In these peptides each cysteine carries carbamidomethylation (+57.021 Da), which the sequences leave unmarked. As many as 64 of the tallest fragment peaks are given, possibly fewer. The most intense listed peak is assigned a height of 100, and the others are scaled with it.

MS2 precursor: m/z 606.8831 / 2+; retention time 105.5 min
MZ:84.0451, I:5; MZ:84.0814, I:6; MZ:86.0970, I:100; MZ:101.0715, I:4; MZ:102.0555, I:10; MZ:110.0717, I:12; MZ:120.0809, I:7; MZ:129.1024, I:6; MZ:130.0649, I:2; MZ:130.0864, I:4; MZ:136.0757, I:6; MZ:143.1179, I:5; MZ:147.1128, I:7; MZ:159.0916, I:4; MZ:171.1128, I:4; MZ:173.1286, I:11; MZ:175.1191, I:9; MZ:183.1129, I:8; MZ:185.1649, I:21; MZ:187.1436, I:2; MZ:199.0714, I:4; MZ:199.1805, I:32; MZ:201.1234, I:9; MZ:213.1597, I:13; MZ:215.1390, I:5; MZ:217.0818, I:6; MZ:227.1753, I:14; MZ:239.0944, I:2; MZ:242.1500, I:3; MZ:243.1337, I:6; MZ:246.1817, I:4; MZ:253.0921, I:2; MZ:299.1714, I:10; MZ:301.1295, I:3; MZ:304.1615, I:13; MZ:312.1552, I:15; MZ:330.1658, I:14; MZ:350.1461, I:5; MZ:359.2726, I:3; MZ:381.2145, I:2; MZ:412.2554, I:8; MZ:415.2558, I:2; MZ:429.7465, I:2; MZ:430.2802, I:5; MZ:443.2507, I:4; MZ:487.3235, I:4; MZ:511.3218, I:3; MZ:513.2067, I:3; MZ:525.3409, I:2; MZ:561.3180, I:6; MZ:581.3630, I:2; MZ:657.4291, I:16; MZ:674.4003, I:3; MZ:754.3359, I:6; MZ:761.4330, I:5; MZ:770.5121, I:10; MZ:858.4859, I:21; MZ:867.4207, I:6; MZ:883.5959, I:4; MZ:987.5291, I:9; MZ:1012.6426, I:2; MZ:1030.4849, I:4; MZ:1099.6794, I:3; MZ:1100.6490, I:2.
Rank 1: LSELIGIQIVK 0.99
Formula: C56H101N13O16 | Mass error: +2.2 ppm | Intensity explained: 71% | Residues whose order the peaks leave open: G6-I7, Q8-I9
Peak labels:
- y1, 147.1128
- y2, 246.1817
- y4, 487.3235
- y6, 657.4291
- y7, 770.5121
- y8, 883.5959
- y9, 1012.6426
- y10, 1099.6794
- b2, 201.1234
- b3, 330.1658
- b4, 443.2507
- y1-18, 129.1024
- y1-17, 130.0864
- b2-18, 183.1129
- b3-18, 312.1552
- a2, 173.1286
- a4, 415.2558
- int. IG-28, 143.1179
- int. IG, 171.1128
- int. IV-28, 185.1649
- int. SE-18, 199.0714
- int. LI-28, 199.1805
- int. IV, 213.1597
- int. EL-28, 215.1390
- int. SE, 217.0818
- int. LI, 227.1753
- int. IQ, 242.1500
- int. EL, 243.1337
- int. GIQ, 299.1714
- int. IGIQ, 412.2554
- imm E-18, 84.0451
- imm K-17, 84.0814
- imm L/I, 86.0970
- imm Q, 101.0715
- imm E, 102.0555

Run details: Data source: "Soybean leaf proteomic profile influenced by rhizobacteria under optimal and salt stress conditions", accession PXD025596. Sample from Glycine max. The sample: material: leaf; setting: growth chamber, vermiculite; time: 28 days after planting. The protease here was trypsin. The instrument in this experiment was Q Exactive HF.